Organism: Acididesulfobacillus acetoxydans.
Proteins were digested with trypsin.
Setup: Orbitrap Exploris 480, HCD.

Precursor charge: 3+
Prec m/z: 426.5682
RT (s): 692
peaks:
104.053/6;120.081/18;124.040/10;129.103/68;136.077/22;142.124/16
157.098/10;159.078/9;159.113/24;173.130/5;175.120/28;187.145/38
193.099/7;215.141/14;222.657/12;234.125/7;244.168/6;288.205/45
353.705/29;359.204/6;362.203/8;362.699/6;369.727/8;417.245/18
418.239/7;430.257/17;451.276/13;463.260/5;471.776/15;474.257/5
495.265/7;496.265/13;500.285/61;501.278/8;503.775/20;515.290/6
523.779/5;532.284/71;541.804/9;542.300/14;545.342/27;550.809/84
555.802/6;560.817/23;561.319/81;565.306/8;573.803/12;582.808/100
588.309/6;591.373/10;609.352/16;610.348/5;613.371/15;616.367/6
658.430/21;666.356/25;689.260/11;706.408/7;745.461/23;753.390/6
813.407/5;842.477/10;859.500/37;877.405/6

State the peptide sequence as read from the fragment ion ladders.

Precursor record: m/z 426.5682 | charge 3+ | neutral mass 1276.683 Da.

y ions, from the C-terminus, starting at water plus a proton (19.018):
y1 175.120: +156.102 = R
y2 288.205: +113.085 = L/I
y3 417.245: +129.040 = E
y4 545.342: +128.097 = K
y5 658.430: +113.088 = L/I
y6 745.461: +87.031 = S
y7 859.500: +114.039 = N
The whole peptide (MH+) lies 418.19 above the last y ion, matching unidentified residues

Reading, N- to C-terminus: <418.19>NSLKELR (unresolved stretches are given as masses). Leu and Ile weigh the same, so both are written L.

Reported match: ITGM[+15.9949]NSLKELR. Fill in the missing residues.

418.19 = ITGM[+15.9949] (calculated 418.189)
Calculated mass 1276.681 Da; observed 1276.683 Da.

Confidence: firm
Ion assignments: 104.05 M immonium; 159.08 int TG; 175.12 y1; 187.15 a2; 215.14 b2; 244.17 a3; 288.21 y2; 417.25 y3; 430.26 y7^2; 471.78 y8-64^2; 495.27 y8-17^2; 500.29 y9-64^2; 503.78 y8^2; 523.78 y9-17^2; 532.28 y9^2; 545.34 y4; 550.81 y10-64^2; 573.80 y10-18^2; 582.81 y10^2; 658.43 y5; 745.46 y6; 842.48 y7-17; 859.50 y7